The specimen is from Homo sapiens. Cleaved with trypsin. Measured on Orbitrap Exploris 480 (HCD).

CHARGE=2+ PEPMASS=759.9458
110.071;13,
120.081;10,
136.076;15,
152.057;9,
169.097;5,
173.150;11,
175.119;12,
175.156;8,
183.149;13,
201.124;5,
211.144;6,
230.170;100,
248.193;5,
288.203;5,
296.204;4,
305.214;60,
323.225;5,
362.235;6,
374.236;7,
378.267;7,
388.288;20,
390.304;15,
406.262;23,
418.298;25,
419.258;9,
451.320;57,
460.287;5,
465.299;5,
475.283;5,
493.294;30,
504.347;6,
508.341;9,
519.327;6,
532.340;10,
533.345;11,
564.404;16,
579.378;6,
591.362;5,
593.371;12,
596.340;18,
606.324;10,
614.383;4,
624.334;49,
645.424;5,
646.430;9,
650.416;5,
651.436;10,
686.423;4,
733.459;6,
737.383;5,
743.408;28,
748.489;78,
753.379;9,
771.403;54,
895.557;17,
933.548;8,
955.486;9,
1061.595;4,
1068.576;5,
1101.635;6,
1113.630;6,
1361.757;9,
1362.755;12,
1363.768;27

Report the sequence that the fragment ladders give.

The 2+ precursor ion, m/z 759.9458, has neutral mass 1517.877 Da.

Stepping through the y ions from the C-terminus, beginning from water plus a proton (19.018):
y1 451.320: +432.302 = K(+304.21)
y2 564.404: +113.084 = L/I
y3 651.436: +87.032 = S
y4 748.489: +97.053 = P
y5 895.557: +147.068 = F
y7 1113.630: +218.073 = a gap that fits A + M(+15.99), or M + S (order open)
Subtract the last y ion from the whole peptide (MH+): 405.25 = T with the terminal +304.21

b ions in order from the N-terminus, measured from a proton (1.007):
b1 406.262: +405.255 = T with the terminal +304.21
b2 493.294: +87.032 = S
b3 624.334: +131.040 = M
b4 771.403: +147.069 = F
b6 955.486: +184.083 = a gap that fits P + S (order open)
b7 1068.576: +113.090 = L/I
Beyond the last b ion, up to the whole peptide (MH+, less water): 432.30 = K(+304.21)

The assignment is [+304.2071]-TSMFPSLK[+304.2071], and calculation gives its mass as 1517.877 Da. The mass differences alone cannot distinguish L from I.

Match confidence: almost certain, 99%
Identified fragments: 120.081: imm(F), 201.124: SL internal, 305.214: tag ion, 378.267: a1, 406.262: b1, 451.320: y1, 465.299: a2, 475.283: b2-H2O, 493.294: b2, 564.404: y2, 596.340: a3, 606.324: b3-H2O, 624.334: b3, 651.436: y3, 743.408: a4, 748.489: y4, 771.403: b4, 895.557: y5, 955.486: b6, 1068.576: b7, 1113.630: y7